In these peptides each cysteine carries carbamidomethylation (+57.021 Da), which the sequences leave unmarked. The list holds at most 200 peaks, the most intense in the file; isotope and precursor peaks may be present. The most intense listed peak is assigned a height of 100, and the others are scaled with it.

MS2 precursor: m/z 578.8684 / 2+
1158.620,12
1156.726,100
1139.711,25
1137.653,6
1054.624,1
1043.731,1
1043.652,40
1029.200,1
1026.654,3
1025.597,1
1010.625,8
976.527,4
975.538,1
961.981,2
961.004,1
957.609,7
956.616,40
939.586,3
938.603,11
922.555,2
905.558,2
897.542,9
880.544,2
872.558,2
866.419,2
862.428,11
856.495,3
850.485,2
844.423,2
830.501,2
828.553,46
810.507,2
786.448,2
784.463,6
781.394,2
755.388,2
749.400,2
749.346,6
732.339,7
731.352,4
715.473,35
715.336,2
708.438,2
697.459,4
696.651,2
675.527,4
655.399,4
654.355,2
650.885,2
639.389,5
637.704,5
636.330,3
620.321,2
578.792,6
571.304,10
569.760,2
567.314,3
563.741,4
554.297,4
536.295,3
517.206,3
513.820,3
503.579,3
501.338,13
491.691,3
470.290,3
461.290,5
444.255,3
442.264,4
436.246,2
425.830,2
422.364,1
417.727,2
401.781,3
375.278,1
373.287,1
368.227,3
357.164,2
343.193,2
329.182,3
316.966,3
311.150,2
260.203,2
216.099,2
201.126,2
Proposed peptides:
#1 LSQLK[hydroxyisobutyryl]QLLK	good
Modified residues: hydroxyisobutyrylation on K5
Monoisotopic mass: 1155.7227 Da
Error: -0.4 ppm
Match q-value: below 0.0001
Taxon: Mus musculus
Measured neutral mass: 1155.722 Da
Stretches of unproven order: none
Interpreted peaks: 1156.726 is prec | 828.553 is y6 | 956.616 is y7 | 1043.652 is y8 | 715.473 is y5 | 501.338 is y4 | 897.542 is b7 | 1010.625 is b8 | 784.463 is b6 | 442.264 is b4 | 470.290 is y7-NH3++ | 329.182 is b3 | 939.586 is y7-NH3 | 513.820 is y8-NH3++ | 201.126 is b2 | 373.287 is y3

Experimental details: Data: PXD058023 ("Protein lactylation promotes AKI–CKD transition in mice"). Species: Mus musculus. The sample: material: kidney. Cleaved with trypsin. Spectrometer: timsTOF Pro. Where isotope peaks gave a fragment's charge, it was converted to its singly charged m/z.